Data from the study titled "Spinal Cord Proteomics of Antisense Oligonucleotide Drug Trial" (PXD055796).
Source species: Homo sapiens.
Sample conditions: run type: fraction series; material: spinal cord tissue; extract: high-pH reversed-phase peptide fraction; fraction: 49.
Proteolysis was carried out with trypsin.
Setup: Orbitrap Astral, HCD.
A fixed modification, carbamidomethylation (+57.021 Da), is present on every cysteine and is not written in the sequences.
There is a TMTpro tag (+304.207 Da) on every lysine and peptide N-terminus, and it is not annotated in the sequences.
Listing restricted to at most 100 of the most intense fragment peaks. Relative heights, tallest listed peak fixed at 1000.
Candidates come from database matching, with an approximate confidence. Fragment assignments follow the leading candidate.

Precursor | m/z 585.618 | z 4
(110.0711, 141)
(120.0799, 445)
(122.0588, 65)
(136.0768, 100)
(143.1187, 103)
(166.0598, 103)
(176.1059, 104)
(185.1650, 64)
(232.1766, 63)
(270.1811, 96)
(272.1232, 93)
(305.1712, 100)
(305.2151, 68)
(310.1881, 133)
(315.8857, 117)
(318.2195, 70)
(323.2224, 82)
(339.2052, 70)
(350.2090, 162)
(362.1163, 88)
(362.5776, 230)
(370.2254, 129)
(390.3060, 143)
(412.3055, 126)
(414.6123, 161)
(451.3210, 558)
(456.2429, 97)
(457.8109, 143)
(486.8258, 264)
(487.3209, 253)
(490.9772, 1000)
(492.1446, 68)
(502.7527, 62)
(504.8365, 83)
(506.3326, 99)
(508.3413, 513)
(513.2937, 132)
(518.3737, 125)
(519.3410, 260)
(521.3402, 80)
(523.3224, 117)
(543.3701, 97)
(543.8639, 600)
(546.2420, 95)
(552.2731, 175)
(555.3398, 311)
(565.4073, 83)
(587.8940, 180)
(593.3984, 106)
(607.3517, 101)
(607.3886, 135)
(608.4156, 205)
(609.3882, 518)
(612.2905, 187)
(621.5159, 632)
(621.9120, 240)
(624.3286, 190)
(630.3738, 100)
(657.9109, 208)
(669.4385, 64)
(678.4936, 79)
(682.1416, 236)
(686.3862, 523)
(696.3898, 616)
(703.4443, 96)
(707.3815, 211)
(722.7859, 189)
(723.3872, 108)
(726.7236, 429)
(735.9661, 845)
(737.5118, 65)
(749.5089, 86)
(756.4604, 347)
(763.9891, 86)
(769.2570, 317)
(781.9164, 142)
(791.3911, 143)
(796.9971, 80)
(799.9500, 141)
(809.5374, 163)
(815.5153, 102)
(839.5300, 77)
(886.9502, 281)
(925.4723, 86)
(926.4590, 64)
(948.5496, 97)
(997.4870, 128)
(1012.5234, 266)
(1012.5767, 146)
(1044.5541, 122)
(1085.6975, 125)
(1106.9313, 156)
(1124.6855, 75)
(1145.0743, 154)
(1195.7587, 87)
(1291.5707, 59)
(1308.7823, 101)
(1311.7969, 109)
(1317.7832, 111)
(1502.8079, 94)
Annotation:
451.3210: y_1 +K
508.3413: y_2 +G
609.3882: y_3 +T
756.4604: y_4 +F
737.5118: b_1 +K
487.3209: b_3++ +VH
543.8639: b_4++ +L
593.3984: b_5++ +V
621.9120: b_6++ +G
735.9661: b_8++ +ID
490.9772: b_8+++
370.2254: y_4-NH3++
669.4385: b_7-H2O++
270.1811: internal LVG
110.0711: immonium H
120.0799: immonium F
305.2151: cleaved tag
Call: KVHLVGIDIFTGK
Confidence in the match: 99%
Modifications: only the fixed ones
Chemical formula: C91[13C]21H186N20[15N]6O26
Calculated mass: 2338.4558 Da
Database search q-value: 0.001
Specificity: one end was not made by the enzyme
Residues the ladder does not order: V2-H3, I7-D8